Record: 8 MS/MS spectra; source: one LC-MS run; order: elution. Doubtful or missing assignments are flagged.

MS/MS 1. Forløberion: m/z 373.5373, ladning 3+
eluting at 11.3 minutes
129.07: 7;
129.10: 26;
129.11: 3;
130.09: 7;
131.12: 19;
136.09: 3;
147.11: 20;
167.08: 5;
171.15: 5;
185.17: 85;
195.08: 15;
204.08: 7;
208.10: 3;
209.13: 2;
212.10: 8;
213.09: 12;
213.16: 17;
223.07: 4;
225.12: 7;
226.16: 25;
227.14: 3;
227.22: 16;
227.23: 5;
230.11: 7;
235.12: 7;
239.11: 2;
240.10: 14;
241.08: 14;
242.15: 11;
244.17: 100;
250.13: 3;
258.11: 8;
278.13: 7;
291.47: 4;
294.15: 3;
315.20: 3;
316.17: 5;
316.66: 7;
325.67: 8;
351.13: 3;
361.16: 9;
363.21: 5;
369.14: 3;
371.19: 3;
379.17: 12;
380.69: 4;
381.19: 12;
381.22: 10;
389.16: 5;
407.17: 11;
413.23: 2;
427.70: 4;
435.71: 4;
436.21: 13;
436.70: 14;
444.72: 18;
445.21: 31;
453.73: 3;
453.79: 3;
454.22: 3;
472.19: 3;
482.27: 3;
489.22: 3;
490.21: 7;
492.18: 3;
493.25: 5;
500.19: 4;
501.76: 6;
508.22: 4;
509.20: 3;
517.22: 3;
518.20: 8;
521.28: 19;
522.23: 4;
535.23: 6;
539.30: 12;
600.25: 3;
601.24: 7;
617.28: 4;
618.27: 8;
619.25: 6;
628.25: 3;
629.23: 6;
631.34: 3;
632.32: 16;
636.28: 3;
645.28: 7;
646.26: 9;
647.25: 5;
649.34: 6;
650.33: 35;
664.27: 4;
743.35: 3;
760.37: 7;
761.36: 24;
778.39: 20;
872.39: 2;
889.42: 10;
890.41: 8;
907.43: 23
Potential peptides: no reliable match

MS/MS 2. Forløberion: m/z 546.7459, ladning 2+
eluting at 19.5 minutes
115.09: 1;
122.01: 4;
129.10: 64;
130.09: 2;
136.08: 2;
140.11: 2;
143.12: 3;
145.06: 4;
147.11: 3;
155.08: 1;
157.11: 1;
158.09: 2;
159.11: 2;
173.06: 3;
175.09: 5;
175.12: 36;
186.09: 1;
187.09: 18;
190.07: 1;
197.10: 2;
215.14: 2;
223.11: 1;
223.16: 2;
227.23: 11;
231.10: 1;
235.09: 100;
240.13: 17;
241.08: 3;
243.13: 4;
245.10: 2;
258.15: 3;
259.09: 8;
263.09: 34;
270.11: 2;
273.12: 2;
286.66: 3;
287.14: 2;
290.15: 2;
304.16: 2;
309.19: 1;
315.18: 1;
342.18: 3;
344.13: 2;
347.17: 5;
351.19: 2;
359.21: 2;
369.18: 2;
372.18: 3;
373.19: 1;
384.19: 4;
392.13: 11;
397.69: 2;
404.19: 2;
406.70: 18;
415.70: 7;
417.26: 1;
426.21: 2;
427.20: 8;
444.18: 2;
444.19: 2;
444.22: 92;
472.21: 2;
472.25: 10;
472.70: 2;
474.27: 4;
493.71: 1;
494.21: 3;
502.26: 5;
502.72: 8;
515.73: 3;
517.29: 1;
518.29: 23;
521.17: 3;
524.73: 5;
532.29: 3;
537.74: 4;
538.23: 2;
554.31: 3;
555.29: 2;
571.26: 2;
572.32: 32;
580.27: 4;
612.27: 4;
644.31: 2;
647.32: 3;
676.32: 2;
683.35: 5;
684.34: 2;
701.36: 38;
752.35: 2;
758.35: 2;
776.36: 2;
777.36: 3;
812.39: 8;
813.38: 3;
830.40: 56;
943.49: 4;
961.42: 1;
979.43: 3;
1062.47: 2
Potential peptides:
- C[+45.9877]LEEKPGDR [90%]
Organism: Danio rerio
Fragment ions: a2 235.09; y4 444.22; y7 830.40; y6 701.36; y1 175.12; b2 263.09; y5 572.32; y7-H2O 2+ 406.70; int(EK-H2O) 240.13; b3 392.13; y8 2+ 472.25; y4-NH3 427.20; y7-H2O 812.39; int(EE) 259.09; y7 2+ 415.70; y3 347.17; y6-H2O 683.35; int(LE) 243.13; a1 122.01; y8 943.49; p-H2O 2+ 537.74; int(GD-CO) 145.06; int(GD) 173.06; y6-H2O 2+ 342.18; b4 521.17; int(EE-H2O) 241.08; y5-H2O 554.31; int(LEE) 372.18; int(EK) 258.15; y5 2+ 286.66; y6 2+ 351.19; y1-NH3 158.09; int(LE-CO) 215.14; int(PGD) 270.11; y2 290.15; y4-H2O 426.21; y5-NH3 555.29; y2-NH3 273.12; y6-NH3 684.34; p-NH3 2+ 538.23; y1-H2O 157.11; int(EE-CO) 231.10; int(PG) 155.08

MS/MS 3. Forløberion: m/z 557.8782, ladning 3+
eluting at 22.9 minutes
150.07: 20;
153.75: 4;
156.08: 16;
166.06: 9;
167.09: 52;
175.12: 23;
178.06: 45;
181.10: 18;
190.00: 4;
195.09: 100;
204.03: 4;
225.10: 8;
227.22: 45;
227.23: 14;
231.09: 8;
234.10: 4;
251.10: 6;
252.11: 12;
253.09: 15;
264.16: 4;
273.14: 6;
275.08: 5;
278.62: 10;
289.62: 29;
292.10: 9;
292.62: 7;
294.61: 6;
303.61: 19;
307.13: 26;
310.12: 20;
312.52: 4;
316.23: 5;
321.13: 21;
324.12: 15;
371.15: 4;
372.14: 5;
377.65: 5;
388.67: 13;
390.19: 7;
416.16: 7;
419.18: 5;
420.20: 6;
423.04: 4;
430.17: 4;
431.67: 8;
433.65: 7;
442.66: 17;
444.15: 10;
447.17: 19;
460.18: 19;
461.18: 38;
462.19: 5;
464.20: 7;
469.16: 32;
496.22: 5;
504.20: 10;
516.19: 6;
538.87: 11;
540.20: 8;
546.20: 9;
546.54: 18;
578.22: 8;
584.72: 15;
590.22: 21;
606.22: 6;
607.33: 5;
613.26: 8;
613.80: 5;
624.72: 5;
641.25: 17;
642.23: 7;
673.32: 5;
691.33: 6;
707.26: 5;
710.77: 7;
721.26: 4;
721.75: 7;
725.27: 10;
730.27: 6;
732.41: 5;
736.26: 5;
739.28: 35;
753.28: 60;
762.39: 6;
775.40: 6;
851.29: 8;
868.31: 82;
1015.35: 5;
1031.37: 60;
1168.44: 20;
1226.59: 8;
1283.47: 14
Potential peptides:
- GHGHDHYDYEHC[+45.9877]R [90%]
Fragment ions: b2 195.09; y6 868.31; y5 753.28; y7 1031.37; a2 167.09; y3 461.18; y11 2+ 739.28; y1 175.12; b6 2+ 321.13; y4 590.22; int(GHD) 310.12; y8 1168.44; int(HGHD) 447.17; b8 2+ 460.18; b6 641.25; y8 2+ 584.72; y2 324.12; int(HD) 253.09; y9 1283.47; b3 252.11; y12 3+ 538.87; y3-NH3 444.15; b5 504.20; y6-NH3 851.29; int(HD-CO) 225.10; y3 2+ 231.09; a6 613.26; y10 2+ 710.77; y9 2+ 642.23; int(DHY) 416.16; y11-H2O 2+ 730.27; y7 2+ 516.19; y5-NH3 736.26; int(YEH) 430.17; b3-H2O 234.10

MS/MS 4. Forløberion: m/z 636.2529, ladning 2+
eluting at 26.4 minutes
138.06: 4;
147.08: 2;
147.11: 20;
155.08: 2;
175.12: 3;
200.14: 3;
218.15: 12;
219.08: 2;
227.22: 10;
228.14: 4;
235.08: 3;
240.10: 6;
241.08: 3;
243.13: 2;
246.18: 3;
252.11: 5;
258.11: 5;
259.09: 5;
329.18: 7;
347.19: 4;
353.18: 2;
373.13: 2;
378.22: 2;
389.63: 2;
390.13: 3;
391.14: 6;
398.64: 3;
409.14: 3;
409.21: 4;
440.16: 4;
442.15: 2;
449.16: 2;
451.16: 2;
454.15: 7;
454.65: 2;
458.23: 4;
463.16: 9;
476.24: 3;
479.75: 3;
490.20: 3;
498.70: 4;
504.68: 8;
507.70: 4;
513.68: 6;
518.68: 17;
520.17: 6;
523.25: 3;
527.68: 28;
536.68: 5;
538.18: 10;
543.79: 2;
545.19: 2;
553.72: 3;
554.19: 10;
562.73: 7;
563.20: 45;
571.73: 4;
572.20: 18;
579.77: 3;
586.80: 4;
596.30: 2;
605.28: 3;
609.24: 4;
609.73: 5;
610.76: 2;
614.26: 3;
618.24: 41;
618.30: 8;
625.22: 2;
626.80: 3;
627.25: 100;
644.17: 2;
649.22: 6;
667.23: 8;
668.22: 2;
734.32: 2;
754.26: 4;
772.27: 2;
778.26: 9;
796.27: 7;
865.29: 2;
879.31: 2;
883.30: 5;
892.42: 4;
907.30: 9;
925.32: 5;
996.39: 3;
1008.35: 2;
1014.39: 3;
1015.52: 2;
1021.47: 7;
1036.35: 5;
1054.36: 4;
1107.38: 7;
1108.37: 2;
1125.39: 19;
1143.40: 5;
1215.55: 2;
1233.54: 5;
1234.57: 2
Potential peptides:
- EQLEEEEEAK, carrying a calcium ion in place of two protons (+37.947 Da) at an undetermined site [90%]
Organism: Danio rerio
Fragment ions: p-H2O 2+ 627.25; y1 147.11; b9 1125.39; y2 218.15; b4 538.18; b7-H2O 907.30; b6-H2O 778.26; b5 667.23; y9-H2O 2+ 562.73; b6 796.27; y3-H2O 329.18; b9-H2O 1107.38; b4-H2O 520.17; b2-H2O 240.10; b5-H2O 649.22; b2 258.11; b8-H2O 1036.35; int(EE) 259.09; y7-H2O 883.30; b7 925.32; y8 2+ 507.70; y4-H2O 458.23; y3 347.19; y8-H2O 2+ 498.70; y9 2+ 571.73; b8 1054.36; y8 1014.39; y2-H2O 200.14; int(QLE(+37.95)) 409.14; y8-H2O 996.39; y5 605.28; b2-NH3 241.08; y4 476.24; y7-H2O 2+ 442.15; b3-H2O 353.18; b9-NH3 1108.37; y6 734.32; y7 2+ 451.16

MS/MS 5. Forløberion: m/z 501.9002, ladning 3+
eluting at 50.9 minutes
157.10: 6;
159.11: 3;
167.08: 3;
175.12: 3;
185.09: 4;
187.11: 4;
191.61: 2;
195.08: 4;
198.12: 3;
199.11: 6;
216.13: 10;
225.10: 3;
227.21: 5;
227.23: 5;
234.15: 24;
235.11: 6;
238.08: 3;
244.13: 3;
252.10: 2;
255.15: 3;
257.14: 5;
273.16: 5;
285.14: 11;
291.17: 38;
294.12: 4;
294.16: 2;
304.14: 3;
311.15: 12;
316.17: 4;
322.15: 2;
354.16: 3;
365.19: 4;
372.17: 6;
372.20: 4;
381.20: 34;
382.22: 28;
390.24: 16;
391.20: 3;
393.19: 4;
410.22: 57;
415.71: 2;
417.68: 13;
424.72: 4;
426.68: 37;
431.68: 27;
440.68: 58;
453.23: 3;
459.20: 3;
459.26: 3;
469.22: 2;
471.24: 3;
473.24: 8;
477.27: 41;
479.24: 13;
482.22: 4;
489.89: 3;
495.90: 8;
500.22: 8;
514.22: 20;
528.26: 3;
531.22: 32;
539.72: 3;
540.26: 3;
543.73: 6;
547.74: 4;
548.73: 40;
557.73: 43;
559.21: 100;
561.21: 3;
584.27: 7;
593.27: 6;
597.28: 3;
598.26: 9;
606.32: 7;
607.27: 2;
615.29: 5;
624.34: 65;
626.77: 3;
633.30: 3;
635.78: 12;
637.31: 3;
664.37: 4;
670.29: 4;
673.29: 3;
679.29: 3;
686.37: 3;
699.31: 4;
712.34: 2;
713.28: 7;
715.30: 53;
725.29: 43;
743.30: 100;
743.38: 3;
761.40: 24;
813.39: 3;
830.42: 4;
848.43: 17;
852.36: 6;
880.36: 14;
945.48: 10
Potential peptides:
- RN[-17.0265]GVC[+45.9877]PSHFSVGSK [40%]
- none of these [60%]
Fragment ions: b7 743.30; b5 559.21; y6 624.34; b8 2+ 440.68; b4 410.22; a7 715.30; b7-H2O 725.29; b10 2+ 557.73; y5 477.27; b10-H2O 2+ 548.73; y3 291.17; y7 2+ 381.20; a5 531.22; a4 382.22; b8-H2O 2+ 431.68; y7 761.40; y2 234.15; b9 2+ 514.22; y8 848.43; y4 390.24; b8 880.36; b12 2+ 635.78; b3 311.15; int(HF) 285.14; y2-H2O 216.13; y9 945.48; b11-H2O 2+ 598.26; y9 2+ 473.24; p-H2O 3+ 495.90; y6-H2O 606.32; int(GV) 157.10; int(FS) 235.11; int(SHF) 372.17; a8 852.36; y3-H2O 273.16; int(HF-CO) 257.14; y4-NH3 2+ 187.11; int(PS) 185.09; b13-H2O 2+ 670.29; b4-NH3 393.19; b3-NH3 294.12; y8 2+ 424.72; y10 2+ 547.74; y8-H2O 830.42; y7-H2O 2+ 372.20; int(SVG) 244.13; y11 2+ 597.28; b12-H2O 2+ 626.77; y5-H2O 459.26; int(PS-H2O) 167.08; int(SHF-H2O) 354.16; int(FSVG) 391.20; int(SH) 225.10; b13 2+ 679.29; int(PSH-H2O) 304.14; int(HFSV) 471.24; int(SHFS) 459.20; int(PSH) 322.15; b11 2+ 607.27; int(PSHF) 469.22; y8-H2O 2+ 415.71

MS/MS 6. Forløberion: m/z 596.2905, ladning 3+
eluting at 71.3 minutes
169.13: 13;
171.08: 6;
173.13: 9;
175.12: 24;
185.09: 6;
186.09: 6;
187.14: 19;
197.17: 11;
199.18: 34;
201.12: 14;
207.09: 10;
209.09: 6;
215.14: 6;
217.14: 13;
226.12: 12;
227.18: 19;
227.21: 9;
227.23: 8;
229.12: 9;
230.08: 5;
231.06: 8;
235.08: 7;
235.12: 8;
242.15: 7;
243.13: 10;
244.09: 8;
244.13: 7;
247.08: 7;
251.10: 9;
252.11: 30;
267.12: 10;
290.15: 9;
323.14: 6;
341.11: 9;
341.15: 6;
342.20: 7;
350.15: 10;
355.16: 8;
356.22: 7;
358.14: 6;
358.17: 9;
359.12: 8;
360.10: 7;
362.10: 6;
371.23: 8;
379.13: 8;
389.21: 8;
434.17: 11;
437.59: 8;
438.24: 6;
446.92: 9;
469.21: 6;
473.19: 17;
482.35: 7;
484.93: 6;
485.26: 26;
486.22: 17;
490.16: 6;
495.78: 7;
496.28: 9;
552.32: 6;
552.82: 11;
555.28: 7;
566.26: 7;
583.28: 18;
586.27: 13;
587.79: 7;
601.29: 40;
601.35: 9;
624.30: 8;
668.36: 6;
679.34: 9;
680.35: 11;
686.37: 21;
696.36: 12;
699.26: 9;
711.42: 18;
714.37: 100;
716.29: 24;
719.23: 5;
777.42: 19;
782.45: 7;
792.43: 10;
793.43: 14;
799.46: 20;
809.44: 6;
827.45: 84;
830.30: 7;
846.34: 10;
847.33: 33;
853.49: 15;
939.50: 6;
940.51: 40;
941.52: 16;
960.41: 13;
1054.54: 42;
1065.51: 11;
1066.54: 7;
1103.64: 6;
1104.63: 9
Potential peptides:
- KLEDDILIMDDQNN(-17.03)K [40%]
- KLEDDILIMDDQN(-17.03)NK [30%]
- none of these [30%]
Fragment ions for the leading candidate: b6 714.37; b7 827.45; b9-NH3 1054.54; b5 601.29; y7 847.33; y6 716.29; a6 686.37; a7 799.46; b5-H2O 583.28; int(LEDD) 473.19; y8 960.41; y2-H2O 226.12; b6-H2O 696.36; y3 358.17; y6-NH3 699.26; int(DDQ) 359.12; b4-NH3 2+ 235.12; b3 371.23; y7-NH3 830.30; y2 244.13; int(DIL) 342.20; int(EDD) 360.10; int(MDD) 362.10; y4-NH3 469.21; int(DQN) 358.14; y3-NH3 341.15; b7-H2O 809.44; y3-NH3 2+ 171.08; int(MDDQ) 490.16

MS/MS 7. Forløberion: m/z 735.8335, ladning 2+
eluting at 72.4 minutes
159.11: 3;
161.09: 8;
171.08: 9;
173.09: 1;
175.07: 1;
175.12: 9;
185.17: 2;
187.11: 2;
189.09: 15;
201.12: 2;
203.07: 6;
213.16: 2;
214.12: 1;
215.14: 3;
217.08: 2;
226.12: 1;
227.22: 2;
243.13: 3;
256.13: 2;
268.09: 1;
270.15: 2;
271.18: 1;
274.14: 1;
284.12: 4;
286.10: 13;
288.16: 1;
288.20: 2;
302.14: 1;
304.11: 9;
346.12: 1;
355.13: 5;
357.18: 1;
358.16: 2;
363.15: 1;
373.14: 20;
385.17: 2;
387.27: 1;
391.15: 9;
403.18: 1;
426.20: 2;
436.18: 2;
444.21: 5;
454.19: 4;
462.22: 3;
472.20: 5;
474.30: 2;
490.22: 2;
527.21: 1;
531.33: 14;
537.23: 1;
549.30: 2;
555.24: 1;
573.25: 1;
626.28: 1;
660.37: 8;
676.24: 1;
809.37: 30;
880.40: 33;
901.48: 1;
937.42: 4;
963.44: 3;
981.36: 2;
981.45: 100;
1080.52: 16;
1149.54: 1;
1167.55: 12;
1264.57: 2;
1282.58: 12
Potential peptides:
- STN[+0.9840]SVTAC[+45.9877]EGSVLR [90%]
Fragment ions: y9 981.45; y8 880.40; y7 809.37; b4-H2O 373.14; y10 1080.52; b2 189.09; y5 531.33; b3-H2O 286.10; y12 1282.58; y11 1167.55; b2-H2O 171.08; y1 175.12; b4 391.15; b3 304.11; a2 161.09; y6 660.37; int(N[+0.9840]S) 203.07; b5-H2O 472.20; int(N[+0.9840]SV-H2O) 284.12; a5 462.22; y9-H2O 963.44; int(SV-CO) 159.11; int(SVT-H2O) 270.15; y2 288.20; int(SV) 187.11; int(VL) 213.16; int(VL-CO) 185.17; y4 474.30; b5 490.22; int(TN[+0.9840]) 217.08; int(VT) 201.12; y12-H2O 1264.57; int(SVT) 288.16; int(TA) 173.09; int(TN[+0.9840]SV) 403.18; y2-NH3 271.18; int(N[+0.9840]S-CO) 175.07; y11-H2O 1149.54; a4 363.15; y3 387.27; b6-H2O 573.25; int(N[+0.9840]SV) 302.14

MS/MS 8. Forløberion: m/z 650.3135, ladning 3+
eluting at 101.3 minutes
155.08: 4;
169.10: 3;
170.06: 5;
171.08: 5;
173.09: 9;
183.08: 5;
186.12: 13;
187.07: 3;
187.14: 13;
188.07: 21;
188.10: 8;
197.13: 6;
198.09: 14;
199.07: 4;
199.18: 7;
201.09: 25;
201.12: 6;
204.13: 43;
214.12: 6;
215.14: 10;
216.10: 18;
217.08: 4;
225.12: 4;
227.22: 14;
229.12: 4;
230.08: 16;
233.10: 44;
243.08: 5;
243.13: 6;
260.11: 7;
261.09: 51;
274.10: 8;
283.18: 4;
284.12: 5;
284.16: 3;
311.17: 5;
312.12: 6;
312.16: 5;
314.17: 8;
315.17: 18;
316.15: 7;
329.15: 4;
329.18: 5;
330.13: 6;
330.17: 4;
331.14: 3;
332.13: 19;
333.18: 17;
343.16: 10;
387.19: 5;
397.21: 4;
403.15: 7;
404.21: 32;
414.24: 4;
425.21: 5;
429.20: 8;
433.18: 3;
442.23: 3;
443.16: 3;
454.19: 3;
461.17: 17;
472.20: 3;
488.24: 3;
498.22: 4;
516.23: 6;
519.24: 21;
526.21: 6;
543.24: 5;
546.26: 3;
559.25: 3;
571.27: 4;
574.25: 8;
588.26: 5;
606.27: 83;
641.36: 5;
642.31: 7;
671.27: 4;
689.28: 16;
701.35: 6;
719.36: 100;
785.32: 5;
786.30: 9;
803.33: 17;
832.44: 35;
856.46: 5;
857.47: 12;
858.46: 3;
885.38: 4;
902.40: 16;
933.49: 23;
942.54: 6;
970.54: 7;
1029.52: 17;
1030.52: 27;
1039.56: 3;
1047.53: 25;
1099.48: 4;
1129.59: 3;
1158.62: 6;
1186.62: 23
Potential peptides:
- MQ(+0.98)AELDNVNTLLSDAEGK [85%]
- none of these [15%]
Modifications: deamidation on Q2
Theoretical neutral mass: 1947.9095 Da
Matched intensity: 80%
Cleavages seen: 15 of 17
Organism: Danio rerio
Fragment ions: y7 719.36; y6 606.27; b2 261.09; a2 233.10; y2 204.13; y8 832.44; y4 404.21; y10-NH3 1030.52; int(Q(+0.98)A) 201.09; y10 1047.53; y9 933.49; y5 519.24; b3 332.13; y3-H2O 315.17; int(NT) 216.10; y10-H2O 1029.52; b4 461.17; b7 803.33; y3 333.18; int(DN) 230.08; b8 902.40; b6 689.28; int(NT-H2O) 198.09; int(TL-CO) 187.14; y2-H2O 186.12; int(LDN) 343.16; int(TL) 215.14; b7-NH3 786.30; int(Q(+0.98)A-CO) 173.09; b5 574.25; int(SDA) 274.10; int(NT-CO) 188.10; int(AELD) 429.20; int(AEL) 314.17; y3-NH3 316.15; int(SDAE) 403.15; int(Q(+0.98)AE-H2O) 312.12; int(NV) 214.12; int(Q(+0.98)AE) 330.13; y7-H2O 701.35; int(LS) 201.12; int(EL) 243.13; int(TL-H2O) 197.13; y4-NH3 387.19; int(NTL) 329.18; y6-H2O 588.26; b2-H2O 243.08; int(NTL-H2O) 311.17; b7-H2O 785.32; int(LD) 229.12; int(EL-H2O) 225.12; b6-H2O 671.27; b10-H2O 1099.48; int(DNV) 329.15; b8-NH3 885.38; a5 546.26; int(LDNV) 442.23; int(ELDN) 472.20; int(DA) 187.07; b4-H2O 443.16; a4 433.18

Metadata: Sample organism: Danio rerio. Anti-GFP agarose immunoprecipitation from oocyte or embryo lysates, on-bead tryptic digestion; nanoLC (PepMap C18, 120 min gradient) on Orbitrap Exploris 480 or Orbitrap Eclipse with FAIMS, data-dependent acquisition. Peptides were produced with trypsin as the protease. Tandem mass spectra were obtained by HCD.